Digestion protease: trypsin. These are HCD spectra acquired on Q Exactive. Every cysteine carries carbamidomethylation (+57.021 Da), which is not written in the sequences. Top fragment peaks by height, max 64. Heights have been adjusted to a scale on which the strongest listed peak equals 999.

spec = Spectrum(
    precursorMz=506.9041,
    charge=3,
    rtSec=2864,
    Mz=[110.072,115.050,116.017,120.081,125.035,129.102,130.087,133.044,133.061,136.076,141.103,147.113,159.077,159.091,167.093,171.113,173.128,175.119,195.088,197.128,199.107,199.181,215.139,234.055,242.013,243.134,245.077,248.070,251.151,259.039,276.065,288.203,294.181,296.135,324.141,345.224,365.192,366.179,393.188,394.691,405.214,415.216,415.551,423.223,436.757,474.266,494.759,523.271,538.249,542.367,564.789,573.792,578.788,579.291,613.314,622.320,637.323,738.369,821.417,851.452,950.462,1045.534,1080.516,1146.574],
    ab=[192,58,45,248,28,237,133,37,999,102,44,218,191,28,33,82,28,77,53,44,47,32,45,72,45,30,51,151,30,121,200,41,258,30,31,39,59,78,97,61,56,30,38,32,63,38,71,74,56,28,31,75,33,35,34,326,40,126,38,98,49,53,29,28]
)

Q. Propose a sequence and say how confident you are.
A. DCPTGHLTVDEFK
Match confidence: very high
Close rivals: none

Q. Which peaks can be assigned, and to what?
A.
mz,ion
110.072,immonium H
120.081,immonium F
129.102,y1-H2O
130.087,y1-NH3
133.044,immonium C(cam)
147.113,y1
159.077,int. TG
167.093,int. GH-CO
171.113,int. PT-CO
195.088,int. GH
197.128,int. LT-H2O
199.107,int. PT
215.139,int. LT
245.077,int. DE
248.070,a2
251.151,int. HL
276.065,b2
294.181,y2
296.135,int. TGH
393.188,int. PTGH
405.214,y3-H2O
415.216,y11^3
415.551,y11^3 M+1
423.223,y3
494.759,y8^2
523.271,y9^2
538.249,y4
564.789,y10-H2O^2
573.792,y10^2
613.314,y11-H2O^2
622.320,y11^2
637.323,y5
738.369,y6
851.452,y7
1045.534,y9
1146.574,y10